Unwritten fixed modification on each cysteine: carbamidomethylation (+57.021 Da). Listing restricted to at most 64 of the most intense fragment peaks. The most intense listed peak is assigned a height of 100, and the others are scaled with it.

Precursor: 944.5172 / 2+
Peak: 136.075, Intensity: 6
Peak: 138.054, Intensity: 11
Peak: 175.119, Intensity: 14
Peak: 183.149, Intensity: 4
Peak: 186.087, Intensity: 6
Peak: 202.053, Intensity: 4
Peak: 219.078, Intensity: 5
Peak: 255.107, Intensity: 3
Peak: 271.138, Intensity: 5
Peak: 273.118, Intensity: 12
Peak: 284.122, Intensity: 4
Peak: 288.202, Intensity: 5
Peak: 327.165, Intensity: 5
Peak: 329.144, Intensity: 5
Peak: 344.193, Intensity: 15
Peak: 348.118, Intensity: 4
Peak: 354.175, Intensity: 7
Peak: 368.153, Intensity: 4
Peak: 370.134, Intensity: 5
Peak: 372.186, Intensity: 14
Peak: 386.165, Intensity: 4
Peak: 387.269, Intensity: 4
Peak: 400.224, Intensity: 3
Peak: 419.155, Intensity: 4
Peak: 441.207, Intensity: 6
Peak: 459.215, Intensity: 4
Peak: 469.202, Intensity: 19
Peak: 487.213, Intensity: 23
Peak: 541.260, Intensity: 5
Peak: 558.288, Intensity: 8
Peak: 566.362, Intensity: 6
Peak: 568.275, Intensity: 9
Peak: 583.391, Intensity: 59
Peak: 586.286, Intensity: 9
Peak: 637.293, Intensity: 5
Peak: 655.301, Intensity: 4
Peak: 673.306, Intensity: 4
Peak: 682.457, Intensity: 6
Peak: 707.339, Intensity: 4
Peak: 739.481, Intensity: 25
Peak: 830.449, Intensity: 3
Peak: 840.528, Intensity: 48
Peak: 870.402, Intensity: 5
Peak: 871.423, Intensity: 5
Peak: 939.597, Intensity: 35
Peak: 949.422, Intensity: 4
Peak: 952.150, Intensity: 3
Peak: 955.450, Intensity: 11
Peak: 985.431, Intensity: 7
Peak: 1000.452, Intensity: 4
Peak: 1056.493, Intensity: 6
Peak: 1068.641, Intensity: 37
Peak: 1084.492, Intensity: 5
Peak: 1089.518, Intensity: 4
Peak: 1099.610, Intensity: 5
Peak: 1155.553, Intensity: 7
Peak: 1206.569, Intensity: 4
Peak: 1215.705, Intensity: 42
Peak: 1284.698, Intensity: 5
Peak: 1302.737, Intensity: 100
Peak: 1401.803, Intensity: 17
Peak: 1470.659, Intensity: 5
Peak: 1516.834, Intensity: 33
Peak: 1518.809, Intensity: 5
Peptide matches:
* TGGGVDVSFEVTGVPVVLR, probability 0.99
Mods: none
Molecular formula: C84H138N22O27
Theoretical neutral mass: 1887.0102 Da
Matched intensity: 77%
Bond coverage: 14 of 18
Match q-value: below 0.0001
Protein match: Acetoin reductase/2,3-butanediol dehydrogenase (BATR1942_00630, A0ABM5LTJ7)
Position in protein: 233-251
Stretches of unproven order: T1-G4, P15-V16
Assigned peaks:
y1 175.119
b4-H2O 255.107
int GGGV 271.138
b4 273.118
y2 288.202
int GGVD 329.144
a5 344.193
b5-H2O 354.175
b5 372.186
y3 387.269
a6 459.215
b6-H2O 469.202
b6 487.213
a7 558.288
y5-NH3 566.362
b7-H2O 568.275
y5 583.391
b7 586.286
b8-H2O 655.301
b8 673.306
y6 682.457
y7 739.481
y8 840.528
y9 939.597
b10 949.422
y10 1068.641
b13 1206.569
y11 1215.705
y12 1302.737
y13 1401.803
y14 1516.834
Looks chimeric with: AM[Oxidation]EAANQVDDWIEEKVDYAFGEQR, 3+, precursor 944.09. Ions: b2 219.078, b3 348.118, b4 419.155, y7 870.402, y8 985.431

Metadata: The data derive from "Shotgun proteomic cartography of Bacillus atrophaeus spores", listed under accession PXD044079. Source organism: Bacillus atrophaeus ATCC 9372. Experimental condition: strain: ATCC 9372; material: spores; extract: SDS-PAGE single band, trypsin digest. enzyme=trypsin. Source instrument: Q Exactive HF.